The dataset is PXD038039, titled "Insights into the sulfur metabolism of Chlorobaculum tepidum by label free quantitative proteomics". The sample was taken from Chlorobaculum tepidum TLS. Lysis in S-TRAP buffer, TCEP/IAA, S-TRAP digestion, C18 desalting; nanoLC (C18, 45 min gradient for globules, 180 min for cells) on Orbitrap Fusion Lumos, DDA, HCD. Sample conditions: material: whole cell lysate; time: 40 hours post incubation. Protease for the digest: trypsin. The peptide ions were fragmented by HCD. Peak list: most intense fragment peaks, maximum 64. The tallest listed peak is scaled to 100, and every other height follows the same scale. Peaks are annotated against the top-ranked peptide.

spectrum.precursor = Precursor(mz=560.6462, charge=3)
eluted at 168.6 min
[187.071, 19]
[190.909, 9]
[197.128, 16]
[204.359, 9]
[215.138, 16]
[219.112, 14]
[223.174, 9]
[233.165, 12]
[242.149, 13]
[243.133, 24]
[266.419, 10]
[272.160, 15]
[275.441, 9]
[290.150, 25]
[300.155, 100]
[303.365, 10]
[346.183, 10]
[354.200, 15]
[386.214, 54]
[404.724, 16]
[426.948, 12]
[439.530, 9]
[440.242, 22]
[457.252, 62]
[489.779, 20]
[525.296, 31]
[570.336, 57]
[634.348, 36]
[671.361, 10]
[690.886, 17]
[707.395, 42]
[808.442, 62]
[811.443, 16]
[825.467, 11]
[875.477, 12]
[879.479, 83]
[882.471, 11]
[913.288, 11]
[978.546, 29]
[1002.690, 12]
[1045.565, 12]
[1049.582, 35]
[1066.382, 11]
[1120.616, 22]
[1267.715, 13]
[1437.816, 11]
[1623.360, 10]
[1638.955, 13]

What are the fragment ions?
386.214 y4; 457.252 y5 +A; 570.336 y6 +L; 707.395 y7 +H; 354.200 y7++; 808.442 y8 +T; 404.724 y8++; 879.479 y9 +A; 440.242 y9++; 978.546 y10 +V; 489.779 y10++; 1049.582 y11 +A; 525.296 y11++; 1120.616 y12 +A; 634.348 y13++ +F; 690.886 y14++ +L; 300.155 b3 +LGE; 272.160 a3; 187.071 int(GE); 215.138 int(EL-CO); 219.112 int(FA); 242.149 int(AAV); 243.133 int(EL); 290.150 int(FAA)

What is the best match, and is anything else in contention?
LGELFAAVATHLAPGGR (high)

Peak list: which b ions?
b3.